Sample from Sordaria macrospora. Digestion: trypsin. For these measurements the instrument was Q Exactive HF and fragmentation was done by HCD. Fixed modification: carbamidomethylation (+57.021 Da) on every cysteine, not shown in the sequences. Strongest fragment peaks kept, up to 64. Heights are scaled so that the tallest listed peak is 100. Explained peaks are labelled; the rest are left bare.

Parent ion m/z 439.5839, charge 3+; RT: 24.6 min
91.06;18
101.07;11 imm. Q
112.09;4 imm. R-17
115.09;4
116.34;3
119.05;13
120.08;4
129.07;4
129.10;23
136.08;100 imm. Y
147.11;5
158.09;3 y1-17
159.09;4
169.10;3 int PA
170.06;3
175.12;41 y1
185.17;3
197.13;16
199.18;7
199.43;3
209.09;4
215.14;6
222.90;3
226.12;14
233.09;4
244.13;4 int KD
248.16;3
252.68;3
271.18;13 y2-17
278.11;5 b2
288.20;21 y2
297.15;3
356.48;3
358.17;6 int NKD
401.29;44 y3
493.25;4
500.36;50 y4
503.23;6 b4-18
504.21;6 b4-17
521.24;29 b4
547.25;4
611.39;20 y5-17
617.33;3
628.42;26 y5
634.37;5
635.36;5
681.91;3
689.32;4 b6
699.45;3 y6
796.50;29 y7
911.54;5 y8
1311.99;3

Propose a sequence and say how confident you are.
YNKDPAQVLLR, 99%

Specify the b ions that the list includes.
b2, b4 and b6.

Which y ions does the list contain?
y1, y2, y3, y4, y5, y6, y7 and y8.